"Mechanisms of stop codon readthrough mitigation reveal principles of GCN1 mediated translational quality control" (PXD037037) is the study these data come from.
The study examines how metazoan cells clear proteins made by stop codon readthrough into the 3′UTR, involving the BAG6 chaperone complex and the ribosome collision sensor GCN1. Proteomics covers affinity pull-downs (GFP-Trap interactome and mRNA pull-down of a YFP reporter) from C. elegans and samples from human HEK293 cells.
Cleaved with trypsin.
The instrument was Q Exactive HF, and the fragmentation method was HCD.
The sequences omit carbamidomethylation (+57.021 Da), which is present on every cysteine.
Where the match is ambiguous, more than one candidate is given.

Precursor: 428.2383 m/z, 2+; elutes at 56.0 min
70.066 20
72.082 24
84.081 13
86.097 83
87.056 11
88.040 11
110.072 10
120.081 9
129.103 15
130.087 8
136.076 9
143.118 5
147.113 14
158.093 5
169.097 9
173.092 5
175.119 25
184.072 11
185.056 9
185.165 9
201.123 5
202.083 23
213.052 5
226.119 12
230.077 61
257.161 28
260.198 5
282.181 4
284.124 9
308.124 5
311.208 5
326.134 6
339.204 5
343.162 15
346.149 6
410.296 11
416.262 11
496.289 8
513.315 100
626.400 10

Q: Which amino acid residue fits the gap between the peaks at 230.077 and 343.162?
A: The observed gap, 113.085, agrees with the residue mass of leucine or isoleucine (L/I), 113.084.

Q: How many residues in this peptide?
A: It contains 8 residues.

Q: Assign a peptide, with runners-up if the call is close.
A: NDLPGALR, 0.95

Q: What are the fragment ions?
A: 175.119 y1 +R | 416.262 y4 +GAL | 513.315 y5 +P | 257.161 y5²⁺ | 626.400 y6 +L | 230.077 b2 +ND | 343.162 b3 +L | 158.093 y1-NH3 | 496.289 y5-NH3 | 213.052 b2-NH3 | 326.134 b3-NH3 | 87.056 a1 | 202.083 a2 | 226.119 internal-PGA | 339.204 internal-LPGA | 70.066 imm P | 86.097 imm L/I | 88.040 imm D